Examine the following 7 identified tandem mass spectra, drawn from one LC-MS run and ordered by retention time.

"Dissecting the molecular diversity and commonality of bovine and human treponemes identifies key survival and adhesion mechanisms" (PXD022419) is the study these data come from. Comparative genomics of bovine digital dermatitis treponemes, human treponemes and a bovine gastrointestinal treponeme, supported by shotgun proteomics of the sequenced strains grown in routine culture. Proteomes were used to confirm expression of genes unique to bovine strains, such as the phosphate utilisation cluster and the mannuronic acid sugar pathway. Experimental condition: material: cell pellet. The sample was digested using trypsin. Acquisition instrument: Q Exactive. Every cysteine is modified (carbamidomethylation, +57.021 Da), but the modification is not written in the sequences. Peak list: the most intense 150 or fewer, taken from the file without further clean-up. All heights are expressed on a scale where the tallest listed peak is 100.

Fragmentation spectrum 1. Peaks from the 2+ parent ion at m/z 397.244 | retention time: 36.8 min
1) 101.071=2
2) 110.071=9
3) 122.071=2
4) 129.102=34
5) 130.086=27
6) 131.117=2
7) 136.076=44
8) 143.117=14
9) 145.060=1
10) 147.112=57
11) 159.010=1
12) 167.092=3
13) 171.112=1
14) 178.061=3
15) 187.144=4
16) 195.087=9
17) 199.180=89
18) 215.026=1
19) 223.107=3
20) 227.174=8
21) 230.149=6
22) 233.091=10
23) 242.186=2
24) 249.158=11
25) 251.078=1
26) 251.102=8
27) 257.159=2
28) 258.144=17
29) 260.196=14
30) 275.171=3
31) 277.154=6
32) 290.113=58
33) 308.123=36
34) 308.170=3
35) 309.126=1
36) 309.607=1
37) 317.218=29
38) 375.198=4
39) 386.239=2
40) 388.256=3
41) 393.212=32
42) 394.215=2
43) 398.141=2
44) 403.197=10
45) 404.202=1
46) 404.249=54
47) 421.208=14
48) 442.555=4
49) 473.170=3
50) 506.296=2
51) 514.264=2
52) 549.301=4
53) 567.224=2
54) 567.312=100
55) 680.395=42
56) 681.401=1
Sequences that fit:
  IIYSGIK (firm)
Monoisotopic mass: 792.4745 Da
Intensity explained: 85%
Bond coverage: 6 of 6
Stretches of unproven order: none
Annotation: 147.11 y1 +K, 260.20 y2 +I, 317.22 y3 +G, 404.25 y4 +S, 567.31 y5 +Y, 680.40 y6 +I, 227.17 b2 +II, 129.10 y1-18, 130.09 y1-17, 242.19 y2-18, 386.24 y4-18, 549.30 y5-18, 199.18 a2, 143.12 internal GI-28, 145.06 internal SG, 171.11 internal GI, 223.11 internal YS-28, 233.09 internal YS-18, 249.16 internal IY-28, 251.10 internal YS, 258.14 internal SGI, 277.15 internal IY, 290.11 internal YSG-18, 308.12 internal YSG, 421.21 internal IYSG, 136.08 imm Y, 309.13 internal YSG isotope, 681.40 y6 isotope

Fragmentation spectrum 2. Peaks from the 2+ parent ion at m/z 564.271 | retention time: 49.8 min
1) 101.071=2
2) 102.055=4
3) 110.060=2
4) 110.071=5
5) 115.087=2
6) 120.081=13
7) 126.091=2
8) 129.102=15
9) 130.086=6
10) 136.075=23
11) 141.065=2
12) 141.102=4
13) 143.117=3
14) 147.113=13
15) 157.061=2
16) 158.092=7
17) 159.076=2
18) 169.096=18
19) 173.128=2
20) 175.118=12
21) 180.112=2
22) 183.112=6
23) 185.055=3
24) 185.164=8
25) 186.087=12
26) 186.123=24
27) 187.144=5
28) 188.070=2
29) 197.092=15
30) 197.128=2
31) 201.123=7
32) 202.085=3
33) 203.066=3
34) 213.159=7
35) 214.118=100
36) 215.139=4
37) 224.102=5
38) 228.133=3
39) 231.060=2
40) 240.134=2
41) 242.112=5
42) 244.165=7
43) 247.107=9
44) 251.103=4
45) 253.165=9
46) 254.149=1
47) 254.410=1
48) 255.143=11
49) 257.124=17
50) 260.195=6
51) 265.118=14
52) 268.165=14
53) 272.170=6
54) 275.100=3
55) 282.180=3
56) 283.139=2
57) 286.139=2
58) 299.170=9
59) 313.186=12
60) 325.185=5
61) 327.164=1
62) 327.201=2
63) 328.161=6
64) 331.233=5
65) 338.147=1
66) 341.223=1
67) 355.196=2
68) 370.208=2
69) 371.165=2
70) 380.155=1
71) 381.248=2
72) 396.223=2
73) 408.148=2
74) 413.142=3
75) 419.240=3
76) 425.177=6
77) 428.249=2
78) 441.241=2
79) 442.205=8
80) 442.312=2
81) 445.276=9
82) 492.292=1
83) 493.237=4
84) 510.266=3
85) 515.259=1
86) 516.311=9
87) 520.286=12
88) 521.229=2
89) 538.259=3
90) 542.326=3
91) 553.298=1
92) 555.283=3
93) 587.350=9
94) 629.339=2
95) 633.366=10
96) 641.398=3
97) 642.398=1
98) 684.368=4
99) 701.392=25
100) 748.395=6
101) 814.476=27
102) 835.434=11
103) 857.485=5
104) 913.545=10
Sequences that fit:
  EYSDITFPR (firm)
Monoisotopic mass: 1126.5295 Da
Intensity explained: 19%
Bond coverage: 7 of 8
Stretches of unproven order: E1-Y2
Annotation: 175.12 y1 +R, 272.17 y2 +P, 419.24 y3 +F, 520.29 y4 +T, 633.37 y5 +I, 748.40 y6 +D, 835.43 y7 +S, 158.09 y1-17, 255.14 y2-17, 275.10 b2-18, 102.06 a1, 265.12 a2, 120.08 imm F, 136.08 imm Y
Likely co-fragmented peptide: VNVLNAANALK [z=2] - 147.11 y1, 214.12 b2, 260.20 y2, 313.19 b3, 331.23 y3, 445.28 y4, 516.31 y5, 587.35 y6, 701.39 y7, 814.48 y8, 913.55 y9

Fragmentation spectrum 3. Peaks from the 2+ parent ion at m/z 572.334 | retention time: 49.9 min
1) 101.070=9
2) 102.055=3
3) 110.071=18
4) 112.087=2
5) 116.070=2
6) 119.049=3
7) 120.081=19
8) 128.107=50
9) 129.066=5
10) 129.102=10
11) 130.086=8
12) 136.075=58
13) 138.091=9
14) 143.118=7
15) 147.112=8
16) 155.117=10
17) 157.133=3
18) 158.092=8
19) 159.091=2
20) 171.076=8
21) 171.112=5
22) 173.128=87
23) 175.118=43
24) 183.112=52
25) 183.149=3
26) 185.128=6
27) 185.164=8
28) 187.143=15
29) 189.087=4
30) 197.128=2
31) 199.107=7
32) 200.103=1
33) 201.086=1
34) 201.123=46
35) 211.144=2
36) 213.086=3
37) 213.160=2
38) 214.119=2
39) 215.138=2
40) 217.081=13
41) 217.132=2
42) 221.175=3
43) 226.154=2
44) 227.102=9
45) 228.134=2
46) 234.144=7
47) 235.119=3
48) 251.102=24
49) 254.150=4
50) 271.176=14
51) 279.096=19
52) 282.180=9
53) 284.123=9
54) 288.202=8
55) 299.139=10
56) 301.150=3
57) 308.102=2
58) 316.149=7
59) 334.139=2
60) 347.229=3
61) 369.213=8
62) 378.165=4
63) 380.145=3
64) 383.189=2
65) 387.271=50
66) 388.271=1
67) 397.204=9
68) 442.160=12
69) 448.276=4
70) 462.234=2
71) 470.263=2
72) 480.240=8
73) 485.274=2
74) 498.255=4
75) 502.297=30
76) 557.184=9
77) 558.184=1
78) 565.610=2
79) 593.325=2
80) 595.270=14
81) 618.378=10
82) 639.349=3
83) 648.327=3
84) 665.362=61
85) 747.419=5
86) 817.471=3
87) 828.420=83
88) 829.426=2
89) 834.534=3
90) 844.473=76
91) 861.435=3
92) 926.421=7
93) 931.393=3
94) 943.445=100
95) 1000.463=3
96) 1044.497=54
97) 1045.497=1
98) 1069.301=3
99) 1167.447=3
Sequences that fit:
  VTVPEGLTLSK (firm)
Monoisotopic mass: 1142.6547 Da
Intensity explained: 27%
Bond coverage: 8 of 10
Stretches of unproven order: V1-T2, G6-L7
Annotation: 147.11 y1 +K, 234.14 y2 +S, 347.23 y3 +L, 448.28 y4 +T, 618.38 y6 +GL, 747.42 y7 +E, 844.47 y8 +P, 201.12 b2 +VT, 129.10 y1-18, 130.09 y1-17, 183.11 b2-18, 282.18 b3-18, 173.13 a2, 284.12 internal PEG, 383.19 internal VPEG, 397.20 internal PEGL, 498.26 internal PEGLT, 102.06 imm E
Likely co-fragmented peptide: VTDYYDVIR [z=2] - 175.12 y1, 288.20 y2, 316.15 b3, 387.27 y3, 502.30 y4, 665.36 y5, 828.42 y6, 943.45 y7, 1044.50 y8

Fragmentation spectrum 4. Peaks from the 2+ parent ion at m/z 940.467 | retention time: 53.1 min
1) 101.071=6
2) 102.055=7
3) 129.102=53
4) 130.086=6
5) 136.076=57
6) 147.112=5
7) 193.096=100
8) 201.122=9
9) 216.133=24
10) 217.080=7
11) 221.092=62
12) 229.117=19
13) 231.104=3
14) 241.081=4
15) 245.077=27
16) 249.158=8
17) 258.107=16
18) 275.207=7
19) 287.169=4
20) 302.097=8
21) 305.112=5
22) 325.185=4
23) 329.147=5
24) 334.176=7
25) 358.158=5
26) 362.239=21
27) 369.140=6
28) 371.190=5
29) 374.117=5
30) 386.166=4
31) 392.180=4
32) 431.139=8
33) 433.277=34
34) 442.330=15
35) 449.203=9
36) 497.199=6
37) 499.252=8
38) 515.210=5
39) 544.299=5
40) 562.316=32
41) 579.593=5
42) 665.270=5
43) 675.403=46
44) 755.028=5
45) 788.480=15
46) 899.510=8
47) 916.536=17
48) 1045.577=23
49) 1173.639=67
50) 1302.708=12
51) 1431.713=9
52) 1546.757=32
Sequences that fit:
  GYIDEEGAEQIIEASKK (firm)
Monoisotopic mass: 1878.9211 Da
Intensity explained: 88%
Bond coverage: 13 of 16
Stretches of unproven order: G1-Y2, G7-A8
Annotation: 147.11 y1 +K, 275.21 y2 +K, 362.24 y3 +S, 433.28 y4 +A, 562.32 y5 +E, 675.40 y6 +I, 788.48 y7 +I, 916.54 y8 +Q, 1045.58 y9 +E, 1173.64 y11 +GA, 1431.71 y13 +EE, 1546.76 y14 +D, 221.09 b2 +GY, 334.18 b3 +I, 449.20 b4 +D, 129.10 y1-18, 130.09 y1-17, 544.30 y5-18, 899.51 y8-17, 193.10 a2, 201.12 internal ID-28, 216.13 internal SK, 217.08 internal DE-28, 229.12 internal ID, 245.08 internal DE, 258.11 internal EQ, 287.17 internal ASK, 329.15 internal AEQ, 358.16 internal IDE, 371.19 internal EQI, 374.12 internal DEE, 386.17 internal GAEQ, 392.18 internal YID, 431.14 internal DEEG, 101.07 imm Q, 102.06 imm E, 136.08 imm Y

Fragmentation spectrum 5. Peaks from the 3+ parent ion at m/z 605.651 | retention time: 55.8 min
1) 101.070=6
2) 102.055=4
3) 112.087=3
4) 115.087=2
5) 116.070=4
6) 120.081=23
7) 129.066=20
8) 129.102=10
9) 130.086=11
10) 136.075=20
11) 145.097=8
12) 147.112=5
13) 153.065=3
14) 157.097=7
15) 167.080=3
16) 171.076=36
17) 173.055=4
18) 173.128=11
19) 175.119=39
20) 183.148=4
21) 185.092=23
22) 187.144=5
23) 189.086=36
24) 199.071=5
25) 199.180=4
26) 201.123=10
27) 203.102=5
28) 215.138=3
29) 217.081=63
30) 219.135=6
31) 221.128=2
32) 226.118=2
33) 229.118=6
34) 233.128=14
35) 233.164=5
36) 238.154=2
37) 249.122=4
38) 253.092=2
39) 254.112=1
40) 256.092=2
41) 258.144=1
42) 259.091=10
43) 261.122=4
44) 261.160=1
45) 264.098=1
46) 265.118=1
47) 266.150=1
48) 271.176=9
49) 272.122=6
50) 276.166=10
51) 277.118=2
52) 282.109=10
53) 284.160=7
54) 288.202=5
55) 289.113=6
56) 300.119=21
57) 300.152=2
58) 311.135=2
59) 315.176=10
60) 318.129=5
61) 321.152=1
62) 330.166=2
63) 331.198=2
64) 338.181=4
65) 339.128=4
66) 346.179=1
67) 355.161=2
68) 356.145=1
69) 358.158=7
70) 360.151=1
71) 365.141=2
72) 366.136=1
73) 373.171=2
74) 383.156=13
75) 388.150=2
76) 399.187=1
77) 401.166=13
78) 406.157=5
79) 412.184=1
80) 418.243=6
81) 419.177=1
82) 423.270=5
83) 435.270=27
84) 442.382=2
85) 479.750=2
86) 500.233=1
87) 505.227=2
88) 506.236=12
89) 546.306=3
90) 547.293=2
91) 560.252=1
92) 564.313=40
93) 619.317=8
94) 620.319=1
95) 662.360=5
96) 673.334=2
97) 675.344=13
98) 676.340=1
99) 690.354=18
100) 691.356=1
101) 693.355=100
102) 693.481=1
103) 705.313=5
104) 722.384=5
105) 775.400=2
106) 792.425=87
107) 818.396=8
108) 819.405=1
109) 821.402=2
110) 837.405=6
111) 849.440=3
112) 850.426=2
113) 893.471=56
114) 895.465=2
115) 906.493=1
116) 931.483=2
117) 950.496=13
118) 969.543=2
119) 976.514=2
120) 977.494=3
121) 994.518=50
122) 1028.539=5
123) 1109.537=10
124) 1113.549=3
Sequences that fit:
  RSFDIAPPILAENDTR (good)
Monoisotopic mass: 1813.9323 Da
Intensity explained: 13%
Bond coverage: 9 of 15
Stretches of unproven order: R1-D4, A11-D14
Annotation: 175.12 y1 +R, 276.17 y2 +T, 705.31 y6, 818.40 y7 +L, 931.48 y8 +I, 1028.54 y9 +P, 506.24 b4, 619.32 b5 +I, 690.35 b6 +A, 821.40 y15-17^2, 673.33 b6-17, 662.36 a6, 102.06 imm E, 112.09 imm R-17, 120.08 imm F, 620.32 b5 isotope, 691.36 b6 isotope, 819.41 y7 isotope
Likely co-fragmented peptide: TDTTVEEFLR [z=2] - 217.08 b2, 288.20 y2, 318.13 b3, 419.18 b4, 435.27 y3, 564.31 y4, 693.36 y5, 792.43 y6, 893.47 y7, 994.52 y8, 1109.54 y9

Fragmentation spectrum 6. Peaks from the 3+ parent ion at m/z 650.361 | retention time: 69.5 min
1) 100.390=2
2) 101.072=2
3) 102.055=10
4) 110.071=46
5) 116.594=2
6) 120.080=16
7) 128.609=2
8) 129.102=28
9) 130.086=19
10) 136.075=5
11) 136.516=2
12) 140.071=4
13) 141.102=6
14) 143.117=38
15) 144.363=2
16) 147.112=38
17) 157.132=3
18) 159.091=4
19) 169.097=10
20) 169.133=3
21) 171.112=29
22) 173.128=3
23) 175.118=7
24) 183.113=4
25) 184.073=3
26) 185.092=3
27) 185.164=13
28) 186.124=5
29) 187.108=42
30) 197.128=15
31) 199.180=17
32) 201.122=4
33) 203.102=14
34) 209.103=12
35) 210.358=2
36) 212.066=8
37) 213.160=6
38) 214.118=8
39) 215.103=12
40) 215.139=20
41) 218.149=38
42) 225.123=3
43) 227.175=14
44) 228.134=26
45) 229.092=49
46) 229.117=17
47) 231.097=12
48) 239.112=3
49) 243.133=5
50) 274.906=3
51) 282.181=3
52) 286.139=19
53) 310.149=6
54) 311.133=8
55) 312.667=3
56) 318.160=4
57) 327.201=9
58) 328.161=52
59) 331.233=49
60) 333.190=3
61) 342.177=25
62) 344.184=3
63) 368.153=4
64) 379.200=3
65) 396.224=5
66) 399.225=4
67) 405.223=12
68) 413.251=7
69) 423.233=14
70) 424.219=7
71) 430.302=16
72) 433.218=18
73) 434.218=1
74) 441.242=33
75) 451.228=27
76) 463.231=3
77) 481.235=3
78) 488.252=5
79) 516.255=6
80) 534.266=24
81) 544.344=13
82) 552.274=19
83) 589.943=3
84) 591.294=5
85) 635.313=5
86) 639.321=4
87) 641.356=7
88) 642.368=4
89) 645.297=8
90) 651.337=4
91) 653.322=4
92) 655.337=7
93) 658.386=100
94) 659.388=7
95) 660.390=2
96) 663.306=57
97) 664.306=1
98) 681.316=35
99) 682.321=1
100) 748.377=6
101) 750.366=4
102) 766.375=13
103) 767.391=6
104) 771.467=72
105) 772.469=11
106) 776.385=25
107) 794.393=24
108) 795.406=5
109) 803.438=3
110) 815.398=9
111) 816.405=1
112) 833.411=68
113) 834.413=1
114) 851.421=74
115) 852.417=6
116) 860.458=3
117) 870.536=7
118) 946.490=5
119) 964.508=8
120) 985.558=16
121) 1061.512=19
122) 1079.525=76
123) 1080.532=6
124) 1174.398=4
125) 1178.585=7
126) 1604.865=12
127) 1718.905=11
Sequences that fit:
  ELAHTELGLDVLNNVLAK (firm)
Monoisotopic mass: 1948.0629 Da
Intensity explained: 81%
Bond coverage: 15 of 17
Stretches of unproven order: E1-L2, A3-H4
Annotation: 147.11 y1 +K, 218.15 y2 +A, 331.23 y3 +L, 430.30 y4 +V, 544.34 y5 +N, 658.39 y6 +N, 771.47 y7 +L, 870.54 y8 +V, 985.56 y9 +D, 243.13 b2 +EL, 451.23 b4 +AH, 552.27 b5 +T, 681.32 b6 +E, 794.39 b7 +L, 851.42 b8 +G, 964.51 b9 +L, 1079.53 b10 +D, 1178.59 b11 +V, 129.10 y1-18, 130.09 y1-17, 201.12 y2-17, 641.36 y6-17, 225.12 b2-18, 433.22 b4-18, 534.27 b5-18, 663.31 b6-18, 776.39 b7-18, 833.41 b8-18, 946.49 b9-18, 1061.51 b10-18, 102.06 a1, 215.14 a2, 423.23 a4, 653.32 a6, 143.12 internal LG-28, 171.11 internal LG, 185.16 internal VL-28, 186.12 internal NV-28, 187.11 internal DV-28, 203.10 internal TE-28, 209.10 internal AH, 213.16 internal VL, 214.12 internal NV, 215.10 internal DV, 228.13 internal LN, 229.09 internal NN, 229.12 internal LD, 231.10 internal TE, 239.11 internal HT, 286.14 internal GLD, 310.15 internal AHT, 327.20 internal VLN, 328.16 internal NNV, 342.18 internal LNN, 368.15 internal HTE, 441.24 internal VLNN, 481.24 internal HTEL, 110.07 imm H, 434.22 b4-18 isotope, 659.39 y6 isotope, 660.39 y6 2nd isotope, 664.31 b6-18 isotope, 682.32 b6 isotope, 772.47 y7 isotope, 834.41 b8-18 isotope, 852.42 b8 isotope, 1080.53 b10 isotope

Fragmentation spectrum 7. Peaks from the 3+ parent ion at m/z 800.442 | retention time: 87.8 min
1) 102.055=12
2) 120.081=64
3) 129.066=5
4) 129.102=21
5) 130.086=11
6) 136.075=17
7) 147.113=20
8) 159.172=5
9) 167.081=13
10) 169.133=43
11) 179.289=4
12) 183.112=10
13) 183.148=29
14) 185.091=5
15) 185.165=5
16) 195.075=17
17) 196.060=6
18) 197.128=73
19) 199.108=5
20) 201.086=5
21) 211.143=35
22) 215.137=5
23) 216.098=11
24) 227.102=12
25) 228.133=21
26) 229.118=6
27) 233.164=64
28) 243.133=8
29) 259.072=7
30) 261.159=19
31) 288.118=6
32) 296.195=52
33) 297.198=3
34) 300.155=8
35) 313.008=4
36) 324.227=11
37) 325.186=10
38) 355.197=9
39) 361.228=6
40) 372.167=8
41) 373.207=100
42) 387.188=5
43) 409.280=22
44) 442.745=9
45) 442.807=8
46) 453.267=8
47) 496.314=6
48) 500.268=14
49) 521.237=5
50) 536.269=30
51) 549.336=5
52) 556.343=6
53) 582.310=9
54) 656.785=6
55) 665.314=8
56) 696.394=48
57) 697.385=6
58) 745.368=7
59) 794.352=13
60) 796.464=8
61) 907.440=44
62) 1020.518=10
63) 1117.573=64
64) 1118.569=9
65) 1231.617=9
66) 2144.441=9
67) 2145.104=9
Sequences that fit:
  LFPVVLSAEVLNPLLEEYPEK (firm)
Monoisotopic mass: 2398.3036 Da
Intensity explained: 79%
Bond coverage: 11 of 20
Stretches of unproven order: L1-F2, P3-V5, L6-L11, P19-E20
Annotation: 147.11 y1 +K, 373.21 y3 +PE, 536.27 y4 +Y, 665.31 y5 +E, 794.35 y6 +E, 907.44 y7 +L, 1020.52 y8 +L, 1117.57 y9 +P, 1231.62 y10 +N, 261.16 b2 +LF, 556.34 b5 +PVV, 129.10 y1-18, 130.09 y1-17, 355.20 y3-18, 233.16 a2, 169.13 internal PV-28, 183.15 internal PL-28, 197.13 internal PV, 199.11 internal PE-28, 201.09 internal AE, 211.14 internal PL, 215.14 internal LE-28, 227.10 internal PE, 228.13 internal LN, 229.12 internal EV, 243.13 internal LE, 288.12 internal SAE, 296.20 internal PVV, 300.16 internal AEV, 324.23 internal PLL, 325.19 internal LNP, 387.19 internal SAEV, 409.28 internal PVVL, 453.27 internal PLLE, 496.31 internal PVVLS, 582.31 internal PLLEE, 102.06 imm E, 120.08 imm F, 136.08 imm Y, 297.20 internal PVV isotope, 1118.57 y9 isotope